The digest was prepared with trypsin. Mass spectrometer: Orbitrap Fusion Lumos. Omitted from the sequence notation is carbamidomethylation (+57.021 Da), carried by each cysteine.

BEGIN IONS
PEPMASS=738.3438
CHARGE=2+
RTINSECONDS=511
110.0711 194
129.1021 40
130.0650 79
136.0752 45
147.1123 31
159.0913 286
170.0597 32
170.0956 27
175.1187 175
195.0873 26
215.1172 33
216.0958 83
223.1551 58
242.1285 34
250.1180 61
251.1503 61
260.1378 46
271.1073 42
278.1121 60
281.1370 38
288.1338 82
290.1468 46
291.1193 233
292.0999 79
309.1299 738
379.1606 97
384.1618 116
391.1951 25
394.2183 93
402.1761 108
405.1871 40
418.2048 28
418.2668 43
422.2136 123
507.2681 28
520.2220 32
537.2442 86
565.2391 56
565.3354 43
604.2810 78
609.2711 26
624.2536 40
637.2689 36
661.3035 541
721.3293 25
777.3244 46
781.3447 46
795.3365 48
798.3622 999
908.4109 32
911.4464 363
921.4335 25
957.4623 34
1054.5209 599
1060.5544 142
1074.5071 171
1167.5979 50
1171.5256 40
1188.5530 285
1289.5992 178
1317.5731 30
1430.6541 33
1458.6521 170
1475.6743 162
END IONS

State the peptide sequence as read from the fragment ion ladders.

The precursor ion at m/z 738.3438 carries charge 2+, so its neutral mass is 1474.673 Da.

y series, read from the C-terminus, starting from water plus a proton (19.018):
y1 175.1187: +156.1009 = R
y2 290.1468: +115.0281 = D
y3 418.2048: +128.0580 = Q
y4 604.2810: +186.0762 = W
y5 661.3035: +57.0225 = G
y6 798.3622: +137.0587 = H
y7 911.4464: +113.0842 = L/I
y8 1074.5071: +163.0607 = Y
y9 1188.5530: +114.0459 = N
y10 1289.5992: +101.0462 = T
How far from the last y ion to MH+? 186.08 = W

For the b series, read from the N-terminus and start from a proton (1.007):
b2 288.1338: +287.1265 = a gap that could be M + R, or T + W
b3 402.1761: +114.0423 = N
b4 565.2391: +163.0630 = Y

Calculated mass 1474.674 Da; matched peptide WTNYIHGWQDR. Telling L from I takes more than these masses.

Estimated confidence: high
Fragment ions:
798.3622,y6
661.3035,y5
911.4464,y7
159.0913,immonium W
1188.5530,y9
110.0711,immonium H
1289.5992,y10
175.1187,y1
1074.5071,y8
1475.6743,p
384.1618,b3-H2O
402.1761,b3
379.1606,internal TNY
537.2442,a4
216.0958,internal TN
288.1338,b2
604.2810,y4
250.1180,internal NY-CO
251.1503,internal IH
278.1121,internal NY
223.1551,internal IH-CO
565.2391,b4
290.1468,y2
260.1378,a2
136.0752,immonium Y
1171.5256,y9-NH3
418.2048,y3
195.0873,internal HG
391.1951,internal NYI